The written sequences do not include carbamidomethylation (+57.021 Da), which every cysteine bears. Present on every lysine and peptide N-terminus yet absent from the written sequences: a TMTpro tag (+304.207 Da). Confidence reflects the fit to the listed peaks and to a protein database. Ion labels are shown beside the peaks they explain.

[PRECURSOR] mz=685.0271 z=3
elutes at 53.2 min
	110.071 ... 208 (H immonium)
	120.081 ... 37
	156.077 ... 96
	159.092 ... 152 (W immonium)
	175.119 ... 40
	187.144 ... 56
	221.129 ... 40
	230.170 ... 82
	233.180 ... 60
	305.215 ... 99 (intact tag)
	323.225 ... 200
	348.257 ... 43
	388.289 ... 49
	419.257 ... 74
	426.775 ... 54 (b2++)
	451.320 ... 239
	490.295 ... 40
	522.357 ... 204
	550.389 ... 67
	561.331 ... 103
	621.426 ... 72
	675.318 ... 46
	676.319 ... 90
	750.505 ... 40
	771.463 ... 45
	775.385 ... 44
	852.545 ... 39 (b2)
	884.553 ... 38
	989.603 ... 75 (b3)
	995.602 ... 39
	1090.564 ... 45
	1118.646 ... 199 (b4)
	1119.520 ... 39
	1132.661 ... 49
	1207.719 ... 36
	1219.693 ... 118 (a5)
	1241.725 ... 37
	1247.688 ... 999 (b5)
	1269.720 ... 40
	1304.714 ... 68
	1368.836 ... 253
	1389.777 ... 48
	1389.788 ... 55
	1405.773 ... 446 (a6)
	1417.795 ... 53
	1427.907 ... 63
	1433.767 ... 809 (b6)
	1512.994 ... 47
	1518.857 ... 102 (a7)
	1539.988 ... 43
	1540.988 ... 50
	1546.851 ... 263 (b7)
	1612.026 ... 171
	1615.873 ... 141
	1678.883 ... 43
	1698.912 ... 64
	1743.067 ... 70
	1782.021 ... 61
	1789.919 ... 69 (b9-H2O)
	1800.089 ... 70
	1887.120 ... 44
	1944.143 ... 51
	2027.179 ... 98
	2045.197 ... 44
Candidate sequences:
1. KDHEEWICTIN | 95%
Modified residues: only the fixed ones
Chemical formula: C78[13C]14H143N19[15N]4O27S
Bond coverage: 6 of 10
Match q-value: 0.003
Organism: Rattus norvegicus
Observed mass: 2052.059 Da
Termini: one end was not made by the enzyme
Order not fixed by the main ion series: K1-D2, C8-N11

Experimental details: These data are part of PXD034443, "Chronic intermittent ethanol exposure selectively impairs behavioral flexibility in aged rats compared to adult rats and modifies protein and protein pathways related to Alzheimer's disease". Material from Rattus norvegicus was analysed. Sample details: material: hippocampus; time: aged (70 weeks old at start); tmt mix: ethanol gavage and water gavage rats; fraction: 22. Enzyme used for proteolysis: trypsin. Measurements were performed with Q Exactive HF as the instrument.